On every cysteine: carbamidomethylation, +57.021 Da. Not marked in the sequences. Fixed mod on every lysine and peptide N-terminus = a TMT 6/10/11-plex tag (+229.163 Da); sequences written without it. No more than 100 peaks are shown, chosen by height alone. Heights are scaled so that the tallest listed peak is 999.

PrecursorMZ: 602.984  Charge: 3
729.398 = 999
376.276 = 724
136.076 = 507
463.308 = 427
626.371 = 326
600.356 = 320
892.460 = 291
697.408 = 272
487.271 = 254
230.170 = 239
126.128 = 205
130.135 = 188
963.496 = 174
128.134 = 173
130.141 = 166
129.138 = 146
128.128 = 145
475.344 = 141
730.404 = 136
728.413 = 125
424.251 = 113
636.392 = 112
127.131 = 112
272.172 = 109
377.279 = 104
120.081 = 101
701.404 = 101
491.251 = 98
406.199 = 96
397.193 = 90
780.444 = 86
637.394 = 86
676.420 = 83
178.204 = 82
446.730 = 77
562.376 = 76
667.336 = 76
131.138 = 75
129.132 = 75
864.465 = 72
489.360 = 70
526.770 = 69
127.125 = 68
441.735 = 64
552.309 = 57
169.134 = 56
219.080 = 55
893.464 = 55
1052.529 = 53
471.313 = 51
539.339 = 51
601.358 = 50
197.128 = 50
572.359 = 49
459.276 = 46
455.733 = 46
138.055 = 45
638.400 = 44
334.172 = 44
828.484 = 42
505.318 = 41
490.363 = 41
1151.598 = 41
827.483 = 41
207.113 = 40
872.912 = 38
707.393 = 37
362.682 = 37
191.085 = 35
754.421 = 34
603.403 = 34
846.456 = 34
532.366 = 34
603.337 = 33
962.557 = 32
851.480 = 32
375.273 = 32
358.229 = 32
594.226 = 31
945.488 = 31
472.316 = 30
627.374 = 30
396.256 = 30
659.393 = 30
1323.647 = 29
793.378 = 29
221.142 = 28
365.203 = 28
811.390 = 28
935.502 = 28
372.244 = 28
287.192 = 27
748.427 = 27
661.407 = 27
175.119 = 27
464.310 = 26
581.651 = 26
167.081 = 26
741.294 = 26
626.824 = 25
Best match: GAEIEYAM[Oxidation]AYSK - 0.99
Formula: C75[13C]8H129N15[15N]2O25S | Monoisotopic mass: 1805.9275 Da | Intensity explained: 69% | Backbone bonds with an ion: 11 of 11 | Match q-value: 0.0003
Interpreted peaks: y1 = 376.28, y2 = 463.31, y3 = 626.37, y4 = 697.41, b1 = 287.19, b2 = 358.23, b3 = 487.27, b4 = 600.36, b5 = 729.40, b6 = 892.46, b7 = 963.50, y5-CH4SO = 780.44, y6-CH4SO = 851.48, b7-H2O = 945.49, a3 = 459.28, a4 = 572.36, a5 = 701.40, a6 = 864.47, a7 = 935.50, p-CH4SO 3+ = 581.65, AM[Oxidation]-CO internal = 191.09, AM[Oxidation] internal = 219.08, IEY internal = 406.20, immonium Y = 136.08, intact tag = 230.17, tag reporter = 126.13, tag reporter = 127.13, tag reporter = 127.13, tag reporter = 128.13, tag reporter = 128.13, tag reporter = 129.13, tag reporter = 129.14, tag reporter = 130.14, tag reporter = 130.14, tag reporter = 131.14, y1 isotope = 377.28, y2 isotope = 464.31, b4 isotope = 601.36, y3 isotope = 627.37, b5 isotope = 730.40, b6 isotope = 893.46

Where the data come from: The sample originates from Mus musculus. Experimental condition: run type: fraction series; material: liver; genotype: Hlcs floxed; time: 24 h fasted; tmt mix: eGFP-injected control and iCre-injected Hlcs liver knockout; fraction: 14. Proteins were proteolysed with trypsin. The mass spectrometer used was Orbitrap Fusion Lumos, with HCD as the fragmentation method.